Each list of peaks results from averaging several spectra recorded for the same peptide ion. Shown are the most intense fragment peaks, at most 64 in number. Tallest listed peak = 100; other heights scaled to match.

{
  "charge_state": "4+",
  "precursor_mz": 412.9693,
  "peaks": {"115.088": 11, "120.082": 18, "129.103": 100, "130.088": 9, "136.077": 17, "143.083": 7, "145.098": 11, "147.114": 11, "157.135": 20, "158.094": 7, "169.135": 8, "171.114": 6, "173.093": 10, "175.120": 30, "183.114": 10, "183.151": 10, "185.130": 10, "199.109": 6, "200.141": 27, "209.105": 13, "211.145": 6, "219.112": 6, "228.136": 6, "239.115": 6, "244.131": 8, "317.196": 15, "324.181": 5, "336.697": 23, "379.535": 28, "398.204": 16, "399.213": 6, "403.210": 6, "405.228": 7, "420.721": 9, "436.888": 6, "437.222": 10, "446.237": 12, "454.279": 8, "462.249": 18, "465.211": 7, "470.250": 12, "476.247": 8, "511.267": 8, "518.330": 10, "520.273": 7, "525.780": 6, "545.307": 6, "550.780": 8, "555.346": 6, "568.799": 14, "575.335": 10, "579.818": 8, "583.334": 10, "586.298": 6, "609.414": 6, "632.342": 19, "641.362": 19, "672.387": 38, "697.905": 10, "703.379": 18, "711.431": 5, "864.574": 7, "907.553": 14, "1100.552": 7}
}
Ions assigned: imm Y = 136.077 | y1-NH3 = 158.094 | y1 = 175.120 | a2 = 200.141 | b2 = 228.136 | y3 = 317.196 | y8 2+ = 420.721 | y12 3+ = 436.888 | y4 = 446.237 | y5 = 545.307 | y10 2+ = 550.780 | y11 2+ = 586.298 | y6 = 632.342 | y7 = 703.379 | y10 = 1100.552
Ranked matches:
1. INIHAPYHASVEAAR: confident
Modifications: none
Molecular formula: C73H113N23O21
Monoisotopic mass: 1647.8481 Da
Share of listed intensity explained: 24%
Bonds covered: 11 of 14
Protein match: Cyclic-di-GMP-binding biofilm dispersal mediator protein (bdcA, P39333)

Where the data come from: Organism: Escherichia coli. Dissociation method: HCD.